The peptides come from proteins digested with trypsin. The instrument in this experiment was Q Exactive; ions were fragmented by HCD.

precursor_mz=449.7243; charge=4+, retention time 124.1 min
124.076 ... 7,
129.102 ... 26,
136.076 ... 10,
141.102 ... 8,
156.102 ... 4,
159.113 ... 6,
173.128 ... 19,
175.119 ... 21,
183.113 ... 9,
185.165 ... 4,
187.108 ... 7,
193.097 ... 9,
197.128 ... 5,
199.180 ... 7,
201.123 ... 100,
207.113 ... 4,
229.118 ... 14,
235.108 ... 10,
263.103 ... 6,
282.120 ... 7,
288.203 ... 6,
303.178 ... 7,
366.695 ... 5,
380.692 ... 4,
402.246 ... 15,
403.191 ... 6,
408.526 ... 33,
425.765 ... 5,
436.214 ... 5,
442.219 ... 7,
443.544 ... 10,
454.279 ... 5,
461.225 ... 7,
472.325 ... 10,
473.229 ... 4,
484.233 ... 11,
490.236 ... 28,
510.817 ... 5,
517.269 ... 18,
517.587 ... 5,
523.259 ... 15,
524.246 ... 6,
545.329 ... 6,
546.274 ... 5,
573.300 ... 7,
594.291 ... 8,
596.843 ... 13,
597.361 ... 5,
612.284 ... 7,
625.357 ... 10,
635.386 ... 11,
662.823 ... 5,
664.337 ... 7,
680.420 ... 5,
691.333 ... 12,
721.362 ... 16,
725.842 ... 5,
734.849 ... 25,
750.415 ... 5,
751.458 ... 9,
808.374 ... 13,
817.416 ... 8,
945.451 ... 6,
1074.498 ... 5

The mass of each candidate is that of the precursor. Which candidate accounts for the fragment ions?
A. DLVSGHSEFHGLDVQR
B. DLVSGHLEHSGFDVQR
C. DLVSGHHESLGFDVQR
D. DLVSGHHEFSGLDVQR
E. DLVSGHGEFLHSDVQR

Pick B, DLVSGHLEHSGFDVQR. Matched b and y ions stand at 13 for A, 18 for B, 15 for C, 13 for D and 13 for E.

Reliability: 0.99
Interpreted peaks: {"int VS-CO": 159.113, "y(1)": 175.119, "int VS": 187.108, "a(2)": 201.123, "b(2)": 229.118, "int FD-CO": 235.108, "int FD": 263.103, "int SGH": 282.120, "y(2)": 303.178, "y(3)": 402.246, "y(11)^3": 442.219, "y(12)^3": 461.225, "y(8)^2": 473.229, "y(13)^3": 490.236, "y(4)": 517.269, "y(14)^3": 523.259, "y(10)^2": 594.291, "y(11)^2": 662.823, "y(5)": 664.337, "y(12)^2": 691.333, "y(6)": 721.362, "y(13)-H2O^2": 725.842, "y(13)^2": 734.849, "y(8)": 945.451, "y(9)": 1074.498}